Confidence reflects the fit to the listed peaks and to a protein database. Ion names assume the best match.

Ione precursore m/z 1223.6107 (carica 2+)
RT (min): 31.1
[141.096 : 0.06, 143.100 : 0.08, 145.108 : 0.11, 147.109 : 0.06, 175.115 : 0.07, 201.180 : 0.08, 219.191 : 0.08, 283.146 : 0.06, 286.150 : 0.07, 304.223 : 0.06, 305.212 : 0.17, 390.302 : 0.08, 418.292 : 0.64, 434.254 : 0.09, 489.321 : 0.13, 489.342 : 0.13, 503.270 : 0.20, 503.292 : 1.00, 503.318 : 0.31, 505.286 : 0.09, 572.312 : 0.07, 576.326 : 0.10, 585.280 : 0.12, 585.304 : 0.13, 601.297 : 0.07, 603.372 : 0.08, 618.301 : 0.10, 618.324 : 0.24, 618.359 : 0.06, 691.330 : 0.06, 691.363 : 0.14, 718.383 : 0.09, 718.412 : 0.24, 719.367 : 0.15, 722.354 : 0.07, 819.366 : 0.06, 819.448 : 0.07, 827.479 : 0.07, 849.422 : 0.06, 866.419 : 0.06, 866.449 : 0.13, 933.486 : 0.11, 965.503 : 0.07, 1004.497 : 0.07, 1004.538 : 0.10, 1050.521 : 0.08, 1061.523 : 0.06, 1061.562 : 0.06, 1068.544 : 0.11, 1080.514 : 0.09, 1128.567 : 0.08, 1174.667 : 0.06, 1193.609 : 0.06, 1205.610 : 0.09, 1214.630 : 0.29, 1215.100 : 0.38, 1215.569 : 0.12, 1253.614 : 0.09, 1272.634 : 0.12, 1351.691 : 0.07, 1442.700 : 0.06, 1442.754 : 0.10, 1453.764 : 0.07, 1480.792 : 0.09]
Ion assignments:
- y2-NH3, 286.150
- tag ion, 305.212
- a1, 390.302
- b1, 418.292
- b2, 489.342
- y4, 503.292
- y5-NH3, 601.297
- b3, 603.372
- y5, 618.324
- b4, 718.412
- y6, 719.367
- b5, 819.448
- y7-NH3, 849.422
- y7, 866.449
- b6, 933.486
- y8, 965.503
- b7, 1004.538
- b8, 1061.562
- y9, 1128.567
- precursor-H2O++, 1214.630
- precursor-NH3++, 1215.100
- y11, 1272.634
- y13, 1442.754
Top candidate: (itraq8)-IANDTNAGLGSYVFTN(deam)SIQR (confidence 0.98)
Modifications: an iTRAQ 8-plex tag on the N-terminus and deamidation on N16
Molecular formula: C99[13C]7H168N29[15N]O36
Monoisotopic mass: 2445.2443 Da
Precursor error: -15.3 ppm
Intensity explained: 54%
Bonds covered: 15 of 19
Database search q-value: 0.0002
Protein match: Succinate-semialdehyde dehydrogenase (Ahy_A07g035935, A0A445CEU3)

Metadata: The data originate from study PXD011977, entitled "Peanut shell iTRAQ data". The sample was taken from Arachis hypogaea. The sample: run type: fraction series; material: shell; extract: high-pH reversed-phase peptide fraction; itraq channels: mixed treatment conditions. Protease for the digest: trypsin. The experiment used TripleTOF 5600 as its mass spectrometer.